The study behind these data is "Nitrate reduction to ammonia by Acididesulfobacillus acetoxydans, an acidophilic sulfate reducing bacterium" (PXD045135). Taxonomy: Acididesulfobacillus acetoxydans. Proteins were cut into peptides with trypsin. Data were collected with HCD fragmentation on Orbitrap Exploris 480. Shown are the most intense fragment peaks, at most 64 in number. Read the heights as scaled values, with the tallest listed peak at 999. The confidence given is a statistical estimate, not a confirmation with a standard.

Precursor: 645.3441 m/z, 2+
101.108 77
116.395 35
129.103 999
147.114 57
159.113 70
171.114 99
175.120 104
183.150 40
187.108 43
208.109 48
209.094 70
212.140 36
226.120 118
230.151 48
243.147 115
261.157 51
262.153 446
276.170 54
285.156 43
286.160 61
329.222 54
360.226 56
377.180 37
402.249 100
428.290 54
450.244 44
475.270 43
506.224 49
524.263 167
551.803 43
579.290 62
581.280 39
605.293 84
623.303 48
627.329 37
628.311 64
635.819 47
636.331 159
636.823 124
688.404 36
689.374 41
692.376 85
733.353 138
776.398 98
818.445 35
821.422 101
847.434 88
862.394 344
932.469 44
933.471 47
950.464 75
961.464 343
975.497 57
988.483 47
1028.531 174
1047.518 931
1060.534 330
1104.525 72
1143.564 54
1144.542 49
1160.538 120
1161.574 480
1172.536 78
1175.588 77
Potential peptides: {"KTVVEQVEDSR": 0.99}
Elemental formula: C53H92N16O21
Calculated mass: 1288.6623 Da
Mass error: +8.8 ppm
Backbone bonds with an ion: 10 of 10
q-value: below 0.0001
Precursor neutral mass: 1288.674 Da
Order taken from the database: none
Interpreted peaks:
175.120: y1
262.153: y2
377.180: y3
506.224: y4
605.293: y5
733.353: y6
862.394: y7
961.464: y8
1060.534: y9
1161.574: y10
230.151: b2
329.222: b3
428.290: b4
1028.531: b9
1143.564: y10-H2O
212.140: b2-H2O
101.108: a1
636.331: p-H2O++
636.823: p-NH3++